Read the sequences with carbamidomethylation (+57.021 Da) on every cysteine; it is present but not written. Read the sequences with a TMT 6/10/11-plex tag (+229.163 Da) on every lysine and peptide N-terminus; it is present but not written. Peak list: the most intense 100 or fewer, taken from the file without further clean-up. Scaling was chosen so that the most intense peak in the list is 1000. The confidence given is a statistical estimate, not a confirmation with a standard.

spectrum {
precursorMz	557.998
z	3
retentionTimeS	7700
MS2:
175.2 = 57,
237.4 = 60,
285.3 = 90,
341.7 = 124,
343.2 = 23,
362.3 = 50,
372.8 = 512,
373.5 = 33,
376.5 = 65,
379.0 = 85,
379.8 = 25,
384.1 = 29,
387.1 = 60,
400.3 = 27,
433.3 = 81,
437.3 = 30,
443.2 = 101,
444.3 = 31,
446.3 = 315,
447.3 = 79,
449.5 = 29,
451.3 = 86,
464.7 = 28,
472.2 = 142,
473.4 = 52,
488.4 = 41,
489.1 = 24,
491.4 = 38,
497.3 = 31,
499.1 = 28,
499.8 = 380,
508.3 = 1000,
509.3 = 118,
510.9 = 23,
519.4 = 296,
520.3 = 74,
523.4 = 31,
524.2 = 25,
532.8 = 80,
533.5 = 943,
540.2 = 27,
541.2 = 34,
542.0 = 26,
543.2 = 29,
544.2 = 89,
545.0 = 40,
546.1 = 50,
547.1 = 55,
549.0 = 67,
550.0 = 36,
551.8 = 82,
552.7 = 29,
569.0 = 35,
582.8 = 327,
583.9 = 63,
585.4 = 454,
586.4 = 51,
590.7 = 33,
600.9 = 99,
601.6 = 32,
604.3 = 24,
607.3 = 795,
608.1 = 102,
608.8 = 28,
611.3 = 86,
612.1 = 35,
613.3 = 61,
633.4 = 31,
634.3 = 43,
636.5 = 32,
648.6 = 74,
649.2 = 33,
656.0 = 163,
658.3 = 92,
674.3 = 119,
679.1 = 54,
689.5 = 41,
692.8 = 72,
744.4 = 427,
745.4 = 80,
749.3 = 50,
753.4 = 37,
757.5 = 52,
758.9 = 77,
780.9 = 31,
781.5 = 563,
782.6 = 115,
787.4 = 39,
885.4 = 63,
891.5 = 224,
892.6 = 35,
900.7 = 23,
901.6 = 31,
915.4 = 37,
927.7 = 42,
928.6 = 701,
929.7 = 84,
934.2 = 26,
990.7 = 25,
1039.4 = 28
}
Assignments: 175.2 (y(1) +R) | 451.3 (y(3) +YL) | 508.3 (y(4) +G) | 607.3 (y(5) +V) | 744.4 (y(6) +H) | 372.8 (y(6)^2) | 891.5 (y(7) +F) | 446.3 (y(7)^2) | 544.2 (y(9)^2 +PV) | 600.9 (y(10)^2 +L) | 343.2 (b(1) +L) | 472.2 (b(2) +E) | 585.4 (b(3) +L) | 341.7 (b(4)^2 +P) | 781.5 (b(5) +V) | 928.6 (b(6) +F) | 533.5 (b(7)^2 +H) | 582.8 (b(8)^2 +V) | 611.3 (b(9)^2 +G) | 433.3 (y(3)-18) | 473.4 (b(2)+i) | 509.3 (y(4)+i) | 586.4 (b(3)+i) | 608.1 (y(5)+i) | 745.4 (y(6)+i) | 782.6 (b(5)+i) | 892.6 (y(7)+i) | 929.7 (b(6)+i)
ID: LELPVFHVGYLR (prob. 0.99)
Elemental formula: C78[13C]4H127N18[15N]O18
Calculated mass: 1670.9711 Da
Share of listed intensity explained: 66%
Bonds covered: 10 of 11
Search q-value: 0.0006
Species: Paratrimastix pyriformis
Order not fixed by the main ion series: Y10-L11

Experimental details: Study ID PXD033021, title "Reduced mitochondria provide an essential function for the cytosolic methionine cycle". The material is from Paratrimastix pyriformis. Experimental condition: material: cells; tmt channels: differential centrifugation subcellular fractions (LOPIT). The protein sample was treated with trypsin for digestion. Instrument: Orbitrap Fusion; fragmentation: CID. The fragment scans are low resolution (about ±0.5 m/z).